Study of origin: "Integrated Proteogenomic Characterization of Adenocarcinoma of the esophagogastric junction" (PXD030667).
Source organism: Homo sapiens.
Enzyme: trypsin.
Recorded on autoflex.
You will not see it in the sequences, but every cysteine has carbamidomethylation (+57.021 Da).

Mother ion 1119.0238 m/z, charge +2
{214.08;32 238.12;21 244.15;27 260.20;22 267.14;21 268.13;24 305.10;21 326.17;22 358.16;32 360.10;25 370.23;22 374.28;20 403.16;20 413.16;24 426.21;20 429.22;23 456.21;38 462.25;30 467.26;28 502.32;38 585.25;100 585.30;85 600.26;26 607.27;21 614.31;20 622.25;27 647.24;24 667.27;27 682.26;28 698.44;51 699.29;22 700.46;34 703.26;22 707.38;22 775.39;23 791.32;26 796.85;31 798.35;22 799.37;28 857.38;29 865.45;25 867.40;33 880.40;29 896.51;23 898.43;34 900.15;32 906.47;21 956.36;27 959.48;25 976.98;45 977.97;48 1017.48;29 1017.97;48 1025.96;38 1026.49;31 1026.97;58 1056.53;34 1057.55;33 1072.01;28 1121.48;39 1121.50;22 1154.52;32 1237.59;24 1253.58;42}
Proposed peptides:
- [Acetyl]-AAAAEEAAAAGPRSGGDAGGGGGPGGR - low
Observed mass: 2236.033 Da
Identified fragments:
b3-H2O: 238.12
y5-NH3: 426.21
b5: 456.21
b6: 585.25
y8: 614.31
b9: 798.35
y11: 857.38
y25-H2O++: 1017.97
y25++: 1026.97